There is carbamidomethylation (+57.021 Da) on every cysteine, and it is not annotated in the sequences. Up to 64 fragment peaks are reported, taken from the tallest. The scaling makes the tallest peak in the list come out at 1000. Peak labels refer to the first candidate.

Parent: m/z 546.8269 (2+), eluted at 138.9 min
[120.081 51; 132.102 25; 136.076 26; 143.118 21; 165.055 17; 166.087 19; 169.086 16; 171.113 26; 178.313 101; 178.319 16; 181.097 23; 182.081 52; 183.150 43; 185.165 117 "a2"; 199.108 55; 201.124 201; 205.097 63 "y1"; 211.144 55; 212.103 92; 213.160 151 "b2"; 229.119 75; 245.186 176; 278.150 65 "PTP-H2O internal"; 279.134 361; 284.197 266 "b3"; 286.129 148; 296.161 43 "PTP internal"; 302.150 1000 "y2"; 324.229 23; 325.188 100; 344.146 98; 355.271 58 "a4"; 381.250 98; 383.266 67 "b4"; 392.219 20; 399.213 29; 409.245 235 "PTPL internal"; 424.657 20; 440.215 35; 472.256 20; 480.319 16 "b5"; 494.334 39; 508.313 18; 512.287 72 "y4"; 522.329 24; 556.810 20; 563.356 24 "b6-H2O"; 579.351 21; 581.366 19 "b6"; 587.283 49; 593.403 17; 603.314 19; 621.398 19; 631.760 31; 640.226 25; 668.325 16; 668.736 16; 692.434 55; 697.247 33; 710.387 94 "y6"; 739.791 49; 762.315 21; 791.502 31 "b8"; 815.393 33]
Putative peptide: IVAVPTPLPW
Est. probability: 99%
Error: +1.2 ppm | Explained intensity: 48% | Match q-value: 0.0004 | From protein: Leucine-rich repeat-containing protein 15 (LRRC15, Q8TF66) | Peptide ends: one end was not made by the enzyme

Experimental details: The sample comes from Homo sapiens. Sample details: method: Orbitrap Fusion Lumos, chymotrypsin digest, EThcD. Digested with chymotrypsin. Fragmentation = HCD.